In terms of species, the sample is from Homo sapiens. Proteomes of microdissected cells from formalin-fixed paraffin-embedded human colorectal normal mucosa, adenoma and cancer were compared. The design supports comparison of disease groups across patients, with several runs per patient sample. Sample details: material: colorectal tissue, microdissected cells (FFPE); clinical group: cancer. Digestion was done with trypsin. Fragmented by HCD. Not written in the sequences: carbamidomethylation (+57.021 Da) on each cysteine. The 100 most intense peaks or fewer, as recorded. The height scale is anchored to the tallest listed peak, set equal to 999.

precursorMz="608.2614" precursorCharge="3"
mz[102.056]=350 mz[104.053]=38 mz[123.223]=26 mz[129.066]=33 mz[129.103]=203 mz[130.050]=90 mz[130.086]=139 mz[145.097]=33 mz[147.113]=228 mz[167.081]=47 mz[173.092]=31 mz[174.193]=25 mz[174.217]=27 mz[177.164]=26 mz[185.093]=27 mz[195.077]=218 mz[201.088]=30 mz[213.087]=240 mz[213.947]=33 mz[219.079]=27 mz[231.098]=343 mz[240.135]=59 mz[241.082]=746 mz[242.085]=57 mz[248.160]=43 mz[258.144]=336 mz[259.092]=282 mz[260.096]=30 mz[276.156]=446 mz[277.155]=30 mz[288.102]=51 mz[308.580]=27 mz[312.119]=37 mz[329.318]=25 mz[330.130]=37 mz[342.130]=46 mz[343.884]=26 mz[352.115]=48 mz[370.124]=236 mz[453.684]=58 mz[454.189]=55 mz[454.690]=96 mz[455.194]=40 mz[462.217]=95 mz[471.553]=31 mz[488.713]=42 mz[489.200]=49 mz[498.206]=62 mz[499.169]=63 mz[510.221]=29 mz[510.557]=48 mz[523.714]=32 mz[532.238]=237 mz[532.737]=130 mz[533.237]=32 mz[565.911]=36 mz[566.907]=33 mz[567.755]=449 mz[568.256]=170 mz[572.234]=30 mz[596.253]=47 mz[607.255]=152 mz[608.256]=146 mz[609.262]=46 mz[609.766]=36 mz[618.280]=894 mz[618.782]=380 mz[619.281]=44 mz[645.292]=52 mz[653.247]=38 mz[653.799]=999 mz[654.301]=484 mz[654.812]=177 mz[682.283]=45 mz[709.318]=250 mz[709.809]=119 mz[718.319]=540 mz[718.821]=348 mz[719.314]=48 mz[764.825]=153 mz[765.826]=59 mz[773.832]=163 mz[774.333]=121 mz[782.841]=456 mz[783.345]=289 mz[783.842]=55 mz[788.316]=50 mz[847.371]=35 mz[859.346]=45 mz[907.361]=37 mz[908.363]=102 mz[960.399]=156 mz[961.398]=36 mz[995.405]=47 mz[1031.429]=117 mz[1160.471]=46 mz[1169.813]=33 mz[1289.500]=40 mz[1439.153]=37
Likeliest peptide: EEEEATASERNDADEK
Certainty: 0.99
Modifications: none | Calculated mass: 1821.7501 Da | Precursor mass error: +6.7 ppm | Explained intensity: 75% | Protein match: G patch domain-containing protein 4 (GPATCH4, Q5T3I0) | Protein positions: 213-228 | Species: Homo sapiens | Precursor neutral mass: 1821.762 Da | Order not fixed by the main ion series: S8-D12, A13-D14
Interpreted peaks:
  102.056 a1
  129.103 y1-H2O
  130.086 y1-NH3
  145.097 internal AT-CO
  147.113 y1
  173.092 internal AT
  201.088 internal EA
  231.098 a2
  241.082 b2-H2O
  242.085 b2-H2O isotope
  258.144 y2-H2O
  259.092 b2
  260.096 b2 isotope
  276.156 y2
  312.119 internal EEA-H2O
  330.130 internal EEA
  370.124 b3-H2O
  462.217 y4
  499.169 b4-H2O
  532.238 y9^2
  532.737 y9^2 isotope
  533.237 y9^2 2nd isotope
  567.755 y10^2
  568.256 y10^2 isotope
  608.256 prec^3
  618.280 y11^2
  618.782 y11^2 isotope
  619.281 y11^2 2nd isotope
  645.292 y12-NH3^2
  653.799 y12^2
  654.301 y12^2 isotope
  709.318 y13-H2O^2
  709.809 y13-NH3^2
  718.319 y13^2
  718.821 y13^2 isotope
  773.832 y14-H2O^2
  774.333 y14-H2O^2 isotope
  782.841 y14^2
  783.345 y14^2 isotope
  783.842 y14^2 2nd isotope
  847.371 y15^2